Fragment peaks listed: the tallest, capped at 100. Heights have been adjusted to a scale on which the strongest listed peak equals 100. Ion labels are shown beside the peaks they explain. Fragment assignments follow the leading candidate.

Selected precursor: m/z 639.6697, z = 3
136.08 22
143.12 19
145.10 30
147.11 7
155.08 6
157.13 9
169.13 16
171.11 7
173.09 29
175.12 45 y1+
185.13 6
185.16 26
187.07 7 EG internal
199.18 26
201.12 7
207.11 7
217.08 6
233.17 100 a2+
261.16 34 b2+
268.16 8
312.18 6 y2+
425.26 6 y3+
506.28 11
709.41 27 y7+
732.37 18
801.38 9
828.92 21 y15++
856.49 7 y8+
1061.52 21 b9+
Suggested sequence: FLTEGRVEEFAGGVLHR (confidence 0.90)
Monoisotopic mass: 1915.9904 Da
Precursor mass error: -1.7 ppm
Share of listed intensity explained: 51%
Backbone bonds with an ion: 6 of 16
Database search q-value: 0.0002
Neutral mass: 1915.987 Da
Stretches of unproven order: F1-L2, T3-E9, A11-V14

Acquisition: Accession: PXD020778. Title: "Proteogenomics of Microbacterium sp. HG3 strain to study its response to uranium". The material is from Microbacterium sp. The sample: strain: HG3. Protease: trypsin. The mass spectrometer used for acquisition was Q Exactive HF.